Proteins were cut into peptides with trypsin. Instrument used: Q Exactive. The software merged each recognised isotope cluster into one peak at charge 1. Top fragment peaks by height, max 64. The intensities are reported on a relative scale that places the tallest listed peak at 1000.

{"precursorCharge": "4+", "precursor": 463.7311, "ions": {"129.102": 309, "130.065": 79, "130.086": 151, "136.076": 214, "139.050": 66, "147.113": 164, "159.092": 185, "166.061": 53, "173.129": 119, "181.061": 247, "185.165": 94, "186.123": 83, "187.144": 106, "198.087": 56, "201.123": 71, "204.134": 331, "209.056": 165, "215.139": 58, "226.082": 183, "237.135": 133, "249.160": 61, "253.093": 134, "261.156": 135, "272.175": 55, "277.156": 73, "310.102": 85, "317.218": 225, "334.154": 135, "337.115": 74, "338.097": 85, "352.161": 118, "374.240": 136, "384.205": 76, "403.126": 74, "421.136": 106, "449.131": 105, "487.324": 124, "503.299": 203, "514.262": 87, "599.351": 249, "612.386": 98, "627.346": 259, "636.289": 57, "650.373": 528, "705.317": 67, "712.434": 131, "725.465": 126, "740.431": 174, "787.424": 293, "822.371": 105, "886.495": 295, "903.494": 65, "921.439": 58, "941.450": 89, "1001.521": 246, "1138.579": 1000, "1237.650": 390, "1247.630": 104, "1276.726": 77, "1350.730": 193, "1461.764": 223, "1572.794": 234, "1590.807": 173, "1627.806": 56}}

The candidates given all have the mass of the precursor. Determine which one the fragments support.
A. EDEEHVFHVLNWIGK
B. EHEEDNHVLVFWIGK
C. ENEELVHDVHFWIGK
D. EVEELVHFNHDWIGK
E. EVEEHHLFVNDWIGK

Candidate C.

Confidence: 0.99
Ion assignments: 147.113 [y1], 204.134 [y2], 317.218 [y3], 503.299 [y4], 650.373 [y5], 787.424 [y6], 886.495 [y7], 1001.521 [y8], 1138.579 [y9], 1237.650 [y10], 1350.730 [y11], 129.102 [y1-H2O], 130.086 [y1-NH3], 186.123 [y2-H2O], 1461.764 [y12-H2O], 1590.807 [y13-H2O], 226.082 [b2-H2O], 237.135 [int. VH], 253.093 [int. HD], 334.154 [int. FW], 352.161 [int. VHD], 384.205 [int. VHF], 159.092 [W immonium]